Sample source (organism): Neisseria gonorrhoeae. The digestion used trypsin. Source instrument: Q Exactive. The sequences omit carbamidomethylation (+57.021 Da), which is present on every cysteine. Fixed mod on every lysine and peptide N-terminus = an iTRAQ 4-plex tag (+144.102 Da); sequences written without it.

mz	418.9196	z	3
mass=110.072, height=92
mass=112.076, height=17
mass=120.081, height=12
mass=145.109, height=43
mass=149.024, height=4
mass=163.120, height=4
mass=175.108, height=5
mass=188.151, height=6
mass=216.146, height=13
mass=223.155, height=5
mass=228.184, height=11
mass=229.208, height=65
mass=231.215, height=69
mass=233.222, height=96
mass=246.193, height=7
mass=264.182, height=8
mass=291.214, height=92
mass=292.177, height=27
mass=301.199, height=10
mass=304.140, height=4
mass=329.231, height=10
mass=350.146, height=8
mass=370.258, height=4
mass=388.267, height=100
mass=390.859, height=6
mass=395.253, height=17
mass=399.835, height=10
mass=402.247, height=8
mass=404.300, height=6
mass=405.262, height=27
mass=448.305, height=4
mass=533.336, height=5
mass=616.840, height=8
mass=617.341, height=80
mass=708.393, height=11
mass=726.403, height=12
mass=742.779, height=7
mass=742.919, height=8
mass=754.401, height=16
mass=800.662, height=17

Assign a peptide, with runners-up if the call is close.
FLPDHLPK
Confidence: 99%

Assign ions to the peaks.
Imm-H at 110.072 | Imm-F at 120.081 | whole tag at 145.109 | a1 at 264.182 | y1 at 291.214 | b1 at 292.177 | int(PDH) at 350.146 | y2-18 at 370.258 | y2 at 388.267 | b2 at 405.262 | b4 at 617.341 | a5 at 726.403 | b5 at 754.401

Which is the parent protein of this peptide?
Quinone-dependent D-lactate dehydrogenase (dld, A0AAX2TN77), residues 366 to 373 (not unique: other genes encoding it, 1).

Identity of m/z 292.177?
The peak at m/z 292.177 is assigned to b1, which represents the first residue (F), charge 1+.

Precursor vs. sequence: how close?
Theoretical m/z = 418.9198, thus error = -0.5 ppm.

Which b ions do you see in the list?
b1, b2, b4 and b5.